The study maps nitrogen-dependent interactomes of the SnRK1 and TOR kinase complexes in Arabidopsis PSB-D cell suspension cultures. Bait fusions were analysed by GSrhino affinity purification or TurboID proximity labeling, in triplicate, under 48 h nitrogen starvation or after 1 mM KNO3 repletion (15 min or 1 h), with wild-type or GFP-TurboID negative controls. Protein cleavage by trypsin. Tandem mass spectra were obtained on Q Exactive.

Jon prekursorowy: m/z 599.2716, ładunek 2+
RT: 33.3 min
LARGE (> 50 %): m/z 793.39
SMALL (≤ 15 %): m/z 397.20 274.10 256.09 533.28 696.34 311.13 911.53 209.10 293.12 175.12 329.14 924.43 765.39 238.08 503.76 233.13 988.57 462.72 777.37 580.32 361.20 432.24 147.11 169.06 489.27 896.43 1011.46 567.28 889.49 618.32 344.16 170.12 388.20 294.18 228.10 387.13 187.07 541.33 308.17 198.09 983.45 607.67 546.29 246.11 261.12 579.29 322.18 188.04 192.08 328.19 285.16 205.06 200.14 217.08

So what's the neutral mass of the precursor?
1196.529 Da = 2 × (m/z − 1.00728).

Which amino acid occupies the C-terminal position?
Arginine (R)

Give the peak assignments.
{"175.12": "y1", "361.20": "y2", "432.24": "y3", "533.28": "y4", "696.34": "y5", "793.39": "y6", "397.20": "y6++", "924.43": "y7", "462.72": "y7++", "1011.46": "y8", "187.07": "b2", "274.10": "b3", "388.20": "y6-H2O++", "169.06": "b2-H2O", "256.09": "b3-H2O", "387.13": "b4-H2O", "246.11": "a3", "233.13": "internal PY-CO", "261.12": "internal PY"}

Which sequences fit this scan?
{"EGSMPYTAWR": "near certain"}

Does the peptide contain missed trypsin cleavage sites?
It has none.

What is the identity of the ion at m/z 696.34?
The ion at m/z 696.34 is y5, corresponding to the last 5 residues (YTAWR), charge 1+.

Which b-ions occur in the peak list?
b2 and b3.